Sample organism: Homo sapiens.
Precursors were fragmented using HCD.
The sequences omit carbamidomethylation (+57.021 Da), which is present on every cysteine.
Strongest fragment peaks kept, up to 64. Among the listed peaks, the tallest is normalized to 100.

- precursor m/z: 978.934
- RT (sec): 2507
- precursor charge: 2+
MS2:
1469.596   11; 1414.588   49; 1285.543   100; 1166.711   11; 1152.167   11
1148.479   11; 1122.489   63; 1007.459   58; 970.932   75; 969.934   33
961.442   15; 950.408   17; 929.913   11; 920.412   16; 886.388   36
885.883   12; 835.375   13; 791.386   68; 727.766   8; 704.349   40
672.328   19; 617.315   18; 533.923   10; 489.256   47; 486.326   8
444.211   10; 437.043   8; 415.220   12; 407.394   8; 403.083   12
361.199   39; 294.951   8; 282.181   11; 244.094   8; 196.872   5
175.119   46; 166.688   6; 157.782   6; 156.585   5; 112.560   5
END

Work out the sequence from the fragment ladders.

Precursor (2+) at m/z 978.934: neutral mass 1955.853 Da.

Starting from water plus a proton (19.018), the y series reads from the C-terminus:
y1 175.119: +156.101 = R
y2 361.199: +186.080 = W
y3 489.256: +128.057 = Q
y4 617.315: +128.059 = Q
y5 704.349: +87.034 = S
y6 791.386: +87.037 = S
y7 920.412: +129.026 = E
y8 1007.459: +87.047 = S
y9 1122.489: +115.030 = D
y10 1285.543: +163.054 = Y
y11 1414.588: +129.045 = E
Subtract the last y ion from the whole peptide (MH+): 542.27 = a stretch of undetermined residues

b ions in order from the N-terminus, measured from a proton (1.007):
b 415.220: +414.213 = a stretch of undetermined residues
b 672.328: +257.108 = possibly A + W, or E + Q
b 835.375: +163.047 = Y
b 950.408: +115.033 = D

b 415.220 plus y 1414.588 differs from the neutral mass plus two protons by 128.06 = Q

Putting the steps together: <414.213>QEYDSESSQQWR. This is not a full sequence.

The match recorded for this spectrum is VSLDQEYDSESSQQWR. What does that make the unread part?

VSLD weighs 414.211, for the gap of 414.213.
The whole peptide comes to 1955.850 Da, against 1955.853 measured.

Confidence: 0.99
Peaks accounted for:
* 1285.543 = y(10)
* 791.386 = y(6)
* 1122.489 = y(9)
* 1007.459 = y(8)
* 1414.588 = y(11)
* 489.256 = y(3)
* 175.119 = y(1)
* 704.349 = y(5)
* 361.199 = y(2)
* 969.934 = prec-H2O^2
* 672.328 = b(6)
* 617.315 = y(4)
* 950.408 = b(8)
* 920.412 = y(7)
* 835.375 = b(7)
* 885.883 = y(14)^2
* 415.220 = b(4)
* 1148.479 = b(10)-H2O
* 282.181 = b(3)-H2O
* 444.211 = internal SLDQ
* 244.094 = internal DQ